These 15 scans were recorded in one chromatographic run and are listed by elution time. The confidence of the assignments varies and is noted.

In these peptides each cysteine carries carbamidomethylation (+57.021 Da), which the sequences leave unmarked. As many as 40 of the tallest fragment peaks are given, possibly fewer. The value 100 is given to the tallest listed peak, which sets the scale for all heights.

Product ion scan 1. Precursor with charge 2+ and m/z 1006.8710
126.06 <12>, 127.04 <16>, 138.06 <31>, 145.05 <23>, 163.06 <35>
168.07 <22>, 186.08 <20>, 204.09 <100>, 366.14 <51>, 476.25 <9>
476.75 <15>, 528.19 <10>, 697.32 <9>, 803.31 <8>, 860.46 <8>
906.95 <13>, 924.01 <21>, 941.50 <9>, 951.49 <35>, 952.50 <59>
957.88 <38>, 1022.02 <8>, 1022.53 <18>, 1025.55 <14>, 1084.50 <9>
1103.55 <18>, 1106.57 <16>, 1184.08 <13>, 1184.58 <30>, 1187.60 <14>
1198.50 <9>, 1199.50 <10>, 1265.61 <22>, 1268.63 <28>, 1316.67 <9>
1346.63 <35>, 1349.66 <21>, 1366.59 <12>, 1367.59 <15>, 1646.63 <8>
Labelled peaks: 957.88 (p-H3PO4^2+)
Rank 1: AAGSPDEEDYDYES[Phospho]QEK (confidence 30%) / AAGS[Phospho]PDEEDYDYESQEK (confidence 25%)
Too few site-determining ions to place the modification firmly.

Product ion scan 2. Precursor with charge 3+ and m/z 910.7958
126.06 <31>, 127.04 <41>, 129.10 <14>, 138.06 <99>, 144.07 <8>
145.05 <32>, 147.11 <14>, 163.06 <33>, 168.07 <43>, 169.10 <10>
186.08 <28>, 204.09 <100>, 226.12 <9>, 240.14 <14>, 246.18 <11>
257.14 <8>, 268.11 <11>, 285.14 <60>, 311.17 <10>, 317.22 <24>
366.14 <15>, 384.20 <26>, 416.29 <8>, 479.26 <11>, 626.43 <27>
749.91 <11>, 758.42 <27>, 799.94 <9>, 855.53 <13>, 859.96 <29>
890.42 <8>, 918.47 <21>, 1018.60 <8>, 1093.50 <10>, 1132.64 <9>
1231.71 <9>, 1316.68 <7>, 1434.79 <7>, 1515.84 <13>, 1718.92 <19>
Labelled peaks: 147.11 (y1 +K), 246.18 (y2 +V), 317.22 (y3 +A), 416.29 (y4 +V), 1316.68 (y14), 169.10 (b2 +AP), 240.14 (b3 +A), 479.26 (b6 +PAA), 918.47 (b11), 129.10 (y1-H2O)
Rank 1: APAPAAPAAAEPQAEAPAAAASSEQ[Deamidated]SVAVK (confidence 65%) / APAPAAPAAAEPQ[Deamidated]AEAPAAAASSEQSVAVK (confidence 5%)
Too few site-determining ions to place the modification firmly.

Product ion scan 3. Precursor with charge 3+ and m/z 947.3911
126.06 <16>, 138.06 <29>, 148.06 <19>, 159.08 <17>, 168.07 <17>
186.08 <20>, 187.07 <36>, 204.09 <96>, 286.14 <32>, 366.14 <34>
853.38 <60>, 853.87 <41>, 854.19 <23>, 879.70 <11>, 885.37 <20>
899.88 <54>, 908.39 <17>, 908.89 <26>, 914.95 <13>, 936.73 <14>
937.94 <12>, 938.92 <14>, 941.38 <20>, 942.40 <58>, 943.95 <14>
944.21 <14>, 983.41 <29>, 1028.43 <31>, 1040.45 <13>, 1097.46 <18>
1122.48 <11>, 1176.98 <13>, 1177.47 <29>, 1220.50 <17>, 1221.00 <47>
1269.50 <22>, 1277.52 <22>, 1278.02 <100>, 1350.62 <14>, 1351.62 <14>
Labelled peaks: 983.41 (y17^2+), 1097.46 (y19^2+ +DI), 1177.47 (y20^2+ +C), 1221.00 (y21^2+ +S), 1278.02 (y22^2+ +N), 885.37 (y23^3+ +V), 187.07 (b2 +DA), 286.14 (b3 +V), 1122.48 (y10-NH3), 1269.50 (y22-NH3^2+), 159.08 (a2), 941.38 (p-H2O^3+)
Rank 1: DAVNSCDITEYCTGDSGQ[Deamidated]CPPN[Deamidated]LHK (confidence 75%)

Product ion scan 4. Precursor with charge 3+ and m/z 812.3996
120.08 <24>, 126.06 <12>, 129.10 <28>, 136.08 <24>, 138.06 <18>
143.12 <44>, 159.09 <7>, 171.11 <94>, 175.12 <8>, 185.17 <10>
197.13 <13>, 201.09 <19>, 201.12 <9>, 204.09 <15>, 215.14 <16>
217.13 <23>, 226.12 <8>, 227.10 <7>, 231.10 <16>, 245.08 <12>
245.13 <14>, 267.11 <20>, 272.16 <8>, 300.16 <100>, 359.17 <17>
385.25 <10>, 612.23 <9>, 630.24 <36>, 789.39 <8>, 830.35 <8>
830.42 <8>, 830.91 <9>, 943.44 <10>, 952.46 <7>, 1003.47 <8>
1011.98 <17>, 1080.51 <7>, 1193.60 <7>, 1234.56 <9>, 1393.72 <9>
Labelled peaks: 630.24 (y5), 830.35 (y7 +SI), 943.44 (y8 +L), 1234.56 (y10 +YQ), 1011.98 (y17^2+), 171.11 (b2 +VA), 300.16 (b3 +E), 245.08 (y2-H2O), 612.23 (y5-H2O), 1003.47 (y17-NH3^2+), 143.12 (a2), 272.16 (a3), 201.09 (internal AE), 201.12 (internal LS), 217.13 (internal PF-CO), 231.10 (internal ET), 245.13 (internal PF), 267.11 (internal HE), 359.17 (internal PFN), 120.08 (imm. F), 136.08 (imm. Y)
Rank 1: VAEIPFNSTNKYQLSIHETED (confidence 90%)
Calculated monoisotopic mass: 2434.1652 Da; Precursor error: +4.8 ppm; Termini: one end was not made by the enzyme

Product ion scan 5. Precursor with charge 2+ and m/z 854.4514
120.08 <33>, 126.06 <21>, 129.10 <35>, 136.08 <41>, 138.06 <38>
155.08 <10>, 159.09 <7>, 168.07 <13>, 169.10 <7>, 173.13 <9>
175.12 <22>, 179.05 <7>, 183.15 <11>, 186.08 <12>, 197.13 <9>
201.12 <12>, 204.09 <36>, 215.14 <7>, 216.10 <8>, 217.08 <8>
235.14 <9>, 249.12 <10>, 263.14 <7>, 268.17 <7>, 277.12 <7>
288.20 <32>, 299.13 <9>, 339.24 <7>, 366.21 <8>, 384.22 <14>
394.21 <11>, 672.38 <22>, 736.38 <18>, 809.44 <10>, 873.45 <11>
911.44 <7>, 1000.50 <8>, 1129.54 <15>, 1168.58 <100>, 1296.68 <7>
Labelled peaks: 175.12 (y1 +R), 288.20 (y2 +I), 1168.58 (y9), 1296.68 (y10 +K), 299.13 (b4), 394.21 (b5-H2O), 268.17 (internal GPL), 339.24 (internal PLK), 120.08 (imm. F), 136.08 (imm. Y)
Rank 1: GSGPLKPFVVYCDIR (confidence 85%)
Calculated monoisotopic mass: 1706.8814 Da; Precursor error: +4.0 ppm; Termini: one end was not made by the enzyme

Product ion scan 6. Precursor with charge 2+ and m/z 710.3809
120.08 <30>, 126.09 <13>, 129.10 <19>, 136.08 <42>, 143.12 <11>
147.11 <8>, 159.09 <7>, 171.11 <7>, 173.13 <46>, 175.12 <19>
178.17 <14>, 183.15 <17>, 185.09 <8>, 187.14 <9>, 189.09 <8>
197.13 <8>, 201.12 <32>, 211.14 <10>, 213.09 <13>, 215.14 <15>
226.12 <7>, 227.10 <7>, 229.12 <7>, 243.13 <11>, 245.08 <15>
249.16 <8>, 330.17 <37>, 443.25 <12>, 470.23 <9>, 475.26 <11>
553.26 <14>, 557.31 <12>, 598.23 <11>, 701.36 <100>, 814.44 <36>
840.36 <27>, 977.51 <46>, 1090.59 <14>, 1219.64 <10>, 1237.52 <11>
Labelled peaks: 175.12 (y1 +R), 475.26 (y4 +AQT), 701.36 (y6 +PE), 814.44 (y7 +I), 977.51 (y8 +Y), 1090.59 (y9 +I), 1219.64 (y10 +E), 201.12 (b2 +SI), 330.17 (b3 +E), 443.25 (b4 +I), 173.13 (a2), 183.15 (internal IP-CO), 211.14 (internal IP), 215.14 (internal IE-CO), 227.10 (internal PE), 243.13 (internal IE), 136.08 (imm. Y)
Rank 1: SIEIYIPEAQTR (confidence 99%)
Calculated monoisotopic mass: 1418.7405 Da; Precursor error: +4.7 ppm; Termini: one end was not made by the enzyme

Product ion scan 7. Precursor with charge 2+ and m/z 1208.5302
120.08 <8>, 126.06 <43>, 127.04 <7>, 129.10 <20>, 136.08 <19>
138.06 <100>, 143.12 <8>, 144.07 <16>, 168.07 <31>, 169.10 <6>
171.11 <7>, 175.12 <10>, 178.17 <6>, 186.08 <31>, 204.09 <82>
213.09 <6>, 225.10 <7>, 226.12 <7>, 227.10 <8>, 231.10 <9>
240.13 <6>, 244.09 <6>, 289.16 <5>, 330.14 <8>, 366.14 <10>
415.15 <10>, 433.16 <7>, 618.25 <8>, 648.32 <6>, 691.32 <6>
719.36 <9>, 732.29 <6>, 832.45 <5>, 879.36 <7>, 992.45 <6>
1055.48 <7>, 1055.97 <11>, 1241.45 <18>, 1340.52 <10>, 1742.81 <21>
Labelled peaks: 330.14 (y3 +HSS), 618.25 (y6 +SNS), 732.29 (y7 +N), 879.36 (y8 +F), 1241.45 (y11 +SCD), 1340.52 (y12 +V), 171.11 (b2 +GI), 143.12 (a2), 120.08 (imm. F), 136.08 (imm. Y)
Rank 1: GILGYTEDQVVSCDFNSNSHSS (confidence 90%)
Calculated monoisotopic mass: 2415.0285 Da; Precursor error: +7.2 ppm; Termini: one end was not made by the enzyme

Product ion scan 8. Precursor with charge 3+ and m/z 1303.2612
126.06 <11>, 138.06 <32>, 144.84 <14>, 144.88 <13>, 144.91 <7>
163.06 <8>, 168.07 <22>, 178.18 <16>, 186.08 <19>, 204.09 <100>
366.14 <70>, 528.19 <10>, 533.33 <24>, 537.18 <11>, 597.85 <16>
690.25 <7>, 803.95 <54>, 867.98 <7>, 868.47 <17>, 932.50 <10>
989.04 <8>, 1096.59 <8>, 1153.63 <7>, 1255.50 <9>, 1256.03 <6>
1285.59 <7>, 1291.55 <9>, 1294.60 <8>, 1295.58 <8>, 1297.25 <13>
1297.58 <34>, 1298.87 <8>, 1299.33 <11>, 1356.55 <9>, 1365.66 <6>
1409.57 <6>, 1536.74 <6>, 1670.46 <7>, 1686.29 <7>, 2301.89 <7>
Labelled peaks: 533.33 (y10^2+), 597.85 (y11^2+ +E), 803.95 (y15^2+), 867.98 (y16^2+ +Q), 932.50 (y17^2+ +Q[Deamidated]), 989.04 (y18^2+ +L), 1096.59 (y20^2+ +SQ), 1686.29 (y31^2+), 537.18 (b4), 2301.89 (b20), 690.25 (b7-H2O), 1297.25 (p-H2O^3+), 1297.58 (p-NH3^3+)
Rank 1: YDEEGGGEEDQ[Deamidated]DYDLSQLQ[Deamidated]QPDTVEPDAIKPVGIR (confidence 15%) / YDEEGGGEEDQDYDLSQ[Deamidated]LQ[Deamidated]QPDTVEPDAIKPVGIR (confidence 15%) / YDEEGGGEEDQ[Deamidated]DYDLSQLQQ[Deamidated]PDTVEPDAIKPVGIR (confidence 15%) / YDEEGGGEEDQDYDLSQ[Deamidated]LQQ[Deamidated]PDTVEPDAIKPVGIR (confidence 10%)
Too few site-determining ions to place the modification firmly.

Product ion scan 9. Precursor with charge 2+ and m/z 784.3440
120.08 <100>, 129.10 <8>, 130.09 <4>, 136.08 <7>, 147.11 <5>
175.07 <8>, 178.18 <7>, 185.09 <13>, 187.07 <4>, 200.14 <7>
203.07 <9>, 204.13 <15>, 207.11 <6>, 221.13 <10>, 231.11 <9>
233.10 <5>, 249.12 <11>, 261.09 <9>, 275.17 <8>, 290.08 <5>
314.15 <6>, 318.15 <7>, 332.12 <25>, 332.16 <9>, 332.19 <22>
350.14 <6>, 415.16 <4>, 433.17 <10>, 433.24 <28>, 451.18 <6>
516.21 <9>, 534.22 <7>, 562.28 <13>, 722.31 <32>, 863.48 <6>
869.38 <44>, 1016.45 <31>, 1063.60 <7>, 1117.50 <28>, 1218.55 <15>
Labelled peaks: 147.11 (y1 +K), 204.13 (y2 +G), 275.17 (y3 +A), 332.19 (y4 +G), 433.24 (y5 +T), 562.28 (y6 +E), 722.31 (y7 +C), 869.38 (y8 +F), 1016.45 (y9 +F), 1117.50 (y10 +T), 1218.55 (y11 +T), 203.07 (b2 +DS), 350.14 (b3 +F), 451.18 (b4 +T), 129.10 (y1-H2O), 130.09 (y1-NH3), 332.12 (b3-H2O), 433.17 (b4-H2O), 534.22 (b5-H2O), 175.07 (a2), 221.13 (internal FT-CO), 231.11 (internal FT-H2O), 249.12 (internal FT), 290.08 (internal CE), 120.08 (imm. F)
Rank 1: DSFTTFFCETGAGK (confidence 99%)
Calculated monoisotopic mass: 1566.6661 Da; Precursor error: +4.7 ppm; Termini: one end was not made by the enzyme

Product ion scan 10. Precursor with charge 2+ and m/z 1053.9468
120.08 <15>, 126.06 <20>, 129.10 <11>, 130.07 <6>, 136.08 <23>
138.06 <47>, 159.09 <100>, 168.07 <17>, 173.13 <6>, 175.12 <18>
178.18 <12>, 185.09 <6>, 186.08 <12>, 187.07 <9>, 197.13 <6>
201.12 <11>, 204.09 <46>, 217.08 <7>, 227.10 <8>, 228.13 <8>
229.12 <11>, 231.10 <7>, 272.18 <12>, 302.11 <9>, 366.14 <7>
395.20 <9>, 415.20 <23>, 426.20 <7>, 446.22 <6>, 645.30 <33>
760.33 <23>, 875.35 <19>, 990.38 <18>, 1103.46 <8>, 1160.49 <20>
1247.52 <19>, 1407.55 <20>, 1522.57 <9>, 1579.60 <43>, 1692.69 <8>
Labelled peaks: 175.12 (y1 +R), 395.20 (y3 +GY), 645.30 (y5 +SY), 760.33 (y6 +D), 875.35 (y7 +D), 990.38 (y8 +N[Deamidated]), 1103.46 (y9 +L), 1160.49 (y10 +G), 1247.52 (y11 +S), 1407.55 (y12 +C), 1522.57 (y13 +N[Deamidated]), 1579.60 (y14 +G), 1692.69 (y15 +L), 229.12 (b2 +LD), 415.20 (b3 +W), 201.12 (a2), 302.11 (internal DW), 136.08 (imm. Y), 159.09 (imm. W)
Rank 1: LDWLGN[Deamidated]CSGLN[Deamidated]DDSYGYR (confidence 99%)
Calculated monoisotopic mass: 2105.8637 Da; Precursor error: +7.3 ppm; From protein: Sodium/potassium-transporting ATPase subunit beta-1 (Atp1b1, P14094)

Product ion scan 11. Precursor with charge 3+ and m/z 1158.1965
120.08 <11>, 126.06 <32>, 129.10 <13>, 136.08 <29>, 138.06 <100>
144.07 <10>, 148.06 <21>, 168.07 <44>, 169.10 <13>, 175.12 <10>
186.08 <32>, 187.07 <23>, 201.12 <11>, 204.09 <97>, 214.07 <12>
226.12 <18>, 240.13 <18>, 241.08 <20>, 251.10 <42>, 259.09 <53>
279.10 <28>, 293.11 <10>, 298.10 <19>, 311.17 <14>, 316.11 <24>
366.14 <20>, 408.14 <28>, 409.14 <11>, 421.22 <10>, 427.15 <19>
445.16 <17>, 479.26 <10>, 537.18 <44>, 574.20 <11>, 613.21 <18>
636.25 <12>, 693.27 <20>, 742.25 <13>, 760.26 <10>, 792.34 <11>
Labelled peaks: 175.12 (y1 +R), 259.09 (b2 +EE), 316.11 (b3 +G), 445.16 (b4 +E), 574.20 (b5 +E), 760.26 (b7 +GE), 241.08 (b2-H2O), 298.10 (b3-H2O), 427.15 (b4-H2O), 613.21 (b6-H2O), 742.25 (b7-H2O)
Rank 1: EEGEEGEEVGLQPRAGKVPPEEGHQ[Deamidated]SGPEEQ[Deamidated]R (confidence 15%) / EEGEEGEEVGLQ[Deamidated]PRAGKVPPEEGHQSGPEEQ[Deamidated]R (confidence 10%) / EEGEEGEEVGLQ[Deamidated]PRAGKVPPEEGHQ[Deamidated]SGPEEQR (confidence 10%) / EEGEEGEEVGLQPRAGKVPPEEGHQ[Deamidated]SGPEEQR at M+1 (confidence 10%)

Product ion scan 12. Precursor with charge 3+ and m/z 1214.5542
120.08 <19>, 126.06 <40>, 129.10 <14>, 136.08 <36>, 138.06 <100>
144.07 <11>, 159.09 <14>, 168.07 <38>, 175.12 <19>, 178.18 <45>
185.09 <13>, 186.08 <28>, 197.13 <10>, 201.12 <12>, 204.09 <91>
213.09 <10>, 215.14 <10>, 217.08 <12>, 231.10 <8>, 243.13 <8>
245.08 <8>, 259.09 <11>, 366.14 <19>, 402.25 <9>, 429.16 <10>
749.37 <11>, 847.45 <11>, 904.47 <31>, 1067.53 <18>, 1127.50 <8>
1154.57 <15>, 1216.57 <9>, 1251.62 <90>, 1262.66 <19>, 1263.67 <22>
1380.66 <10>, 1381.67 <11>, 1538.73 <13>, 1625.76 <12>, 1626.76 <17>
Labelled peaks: 175.12 (y1 +R), 402.25 (y3 +VQ), 847.45 (y8), 904.47 (y9 +G), 1067.53 (y10 +Y), 1154.57 (y11 +S), 1251.62 (y12 +P), 1380.66 (y13 +Q[Deamidated]), 1538.73 (y15 +GT), 1625.76 (y16 +S), 136.08 (imm. Y), 1381.67 (y13 M+1), 1626.76 (y16 M+1)
Rank 1: SDGDTDSVSTMVVHDVEEISGTQ[Deamidated]PSYGGGTMVVQR (confidence 90%)
Calculated monoisotopic mass: 3640.6145 Da; Precursor error: +7.2 ppm; From protein: Misshapen-like kinase 1 (Mink1, Q9JM52)

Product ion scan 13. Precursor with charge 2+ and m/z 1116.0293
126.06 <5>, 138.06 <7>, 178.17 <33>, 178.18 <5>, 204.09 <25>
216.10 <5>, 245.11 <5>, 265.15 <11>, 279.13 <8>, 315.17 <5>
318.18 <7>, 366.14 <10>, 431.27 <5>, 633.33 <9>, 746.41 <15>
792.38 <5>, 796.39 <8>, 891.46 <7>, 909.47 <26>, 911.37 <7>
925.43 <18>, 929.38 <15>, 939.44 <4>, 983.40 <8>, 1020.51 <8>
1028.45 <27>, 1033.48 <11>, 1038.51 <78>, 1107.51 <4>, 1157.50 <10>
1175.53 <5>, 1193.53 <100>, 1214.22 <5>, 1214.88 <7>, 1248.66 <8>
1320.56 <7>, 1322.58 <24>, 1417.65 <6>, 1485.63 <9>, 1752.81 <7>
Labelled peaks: 265.15 (y2 +VF), 983.40 (y9), 1193.53 (y11 +PI), 1322.58 (y12 +E), 1485.63 (y13 +Y), 318.18 (b3 +FVA), 431.27 (b4 +I), 633.33 (b6 +SD), 746.41 (b7 +L), 909.47 (b8 +Y), 1038.51 (b9 +E), 1248.66 (b11 +PI), 1175.53 (y11-H2O), 891.46 (b8-H2O), 1020.51 (b9-H2O), 1107.51 (p-NH3^2+), 216.10 (internal SQ), 315.17 (internal SQV)
Rank 1: FVAISDLYEPIDDGSESQVF (confidence 90%)
Calculated monoisotopic mass: 2230.0318 Da; Precursor error: +5.5 ppm; Termini: one end was not made by the enzyme

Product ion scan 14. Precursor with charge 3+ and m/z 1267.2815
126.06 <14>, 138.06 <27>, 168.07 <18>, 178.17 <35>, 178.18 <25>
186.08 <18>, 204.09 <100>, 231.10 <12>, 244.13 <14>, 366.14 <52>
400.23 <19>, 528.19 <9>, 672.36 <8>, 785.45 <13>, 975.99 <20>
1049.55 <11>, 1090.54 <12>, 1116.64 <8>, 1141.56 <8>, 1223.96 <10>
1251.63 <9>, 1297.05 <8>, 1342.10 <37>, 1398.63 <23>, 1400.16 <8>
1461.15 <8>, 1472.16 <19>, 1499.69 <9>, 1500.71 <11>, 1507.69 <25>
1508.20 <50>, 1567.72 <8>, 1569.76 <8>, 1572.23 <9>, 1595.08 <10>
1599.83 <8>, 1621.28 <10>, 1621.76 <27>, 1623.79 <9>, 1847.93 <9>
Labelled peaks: 1342.10 (y23^2+), 1398.63 (y24^2+ +L), 1472.16 (y25^2+ +F), 1507.69 (y26^2+ +A), 1621.28 (y28^2+ +NI), 672.36 (b6), 785.45 (b7 +I), 1116.64 (b10 +AFL), 1508.20 (y26^2+ M+1)
Rank 1: TLTEINIAFLPYESQVYSLDSADSFQ[Deamidated]SFYSPHK at M+1 (confidence 40%) / TLTEINIAFLPYESQ[Deamidated]VYSLDSADSFQSFYSPHK at M+1 (confidence 15%)

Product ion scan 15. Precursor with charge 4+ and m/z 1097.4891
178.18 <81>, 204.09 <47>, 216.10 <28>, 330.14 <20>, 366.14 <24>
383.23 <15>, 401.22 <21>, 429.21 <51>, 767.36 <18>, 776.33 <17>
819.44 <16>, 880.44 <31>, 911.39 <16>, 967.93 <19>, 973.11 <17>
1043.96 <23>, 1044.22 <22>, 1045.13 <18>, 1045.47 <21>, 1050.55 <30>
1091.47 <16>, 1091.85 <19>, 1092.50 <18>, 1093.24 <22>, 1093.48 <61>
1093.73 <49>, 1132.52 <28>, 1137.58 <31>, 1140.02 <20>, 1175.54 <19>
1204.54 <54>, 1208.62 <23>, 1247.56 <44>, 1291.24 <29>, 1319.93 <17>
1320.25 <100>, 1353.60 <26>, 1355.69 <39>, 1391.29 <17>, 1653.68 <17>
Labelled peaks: 973.11 (y26^3+), 1045.13 (y28^3+ +DT), 1132.52 (y30^3+ +VY), 1175.54 (y31^3+ +E), 1204.54 (y32^3+ +S), 1247.56 (y33^3+ +E), 1291.24 (y34^3+ +M), 1320.25 (y35^3+ +S), 1391.29 (y37^3+ +NV), 216.10 (b2 +SQ), 330.14 (b3 +N), 429.21 (b4 +V), 776.33 (b7 +SME), 1091.47 (b10 +SEV), 401.22 (a4), 1093.24 (p-NH3^4+), 1093.48 (p-NH3^4+ M+1), 1093.73 (p-NH3^4+ M+2)
Rank 1: SQNVSMESEVYDTPENIVHGSGSQ[Deamidated]LFDHVAECLGDFMEK (confidence 30%) / SQNVSMESEVYDTPEN[Deamidated]IVHGSGSQLFDHVAECLGDFMEK (confidence 25%) / SQNVSMESEVYDTPENIVHGSGSQLFDHVAECLGDFMEK at M+1 (confidence 10%)

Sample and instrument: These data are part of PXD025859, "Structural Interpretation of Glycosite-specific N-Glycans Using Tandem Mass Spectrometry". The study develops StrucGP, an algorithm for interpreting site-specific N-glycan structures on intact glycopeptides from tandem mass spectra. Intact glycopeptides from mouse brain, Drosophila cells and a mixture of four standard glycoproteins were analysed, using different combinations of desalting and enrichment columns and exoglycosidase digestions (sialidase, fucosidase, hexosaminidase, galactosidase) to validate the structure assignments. Proteins reduced (DTT), alkylated (iodoacetamide), trypsin digested twice, desalted on C18/HLB; intact glycopeptides enriched by Oasis MAX and/or ZIC-HILIC in different orders; some treated with exoglycosidases; LC-MS/MS on Orbitrap Fusion Lumos with stepped collision energy. Sample conditions: organism: Mus musculus; material: brain; treatment: sialidase. Peptides were produced with trypsin as the protease. Measured on Orbitrap Fusion Lumos (HCD).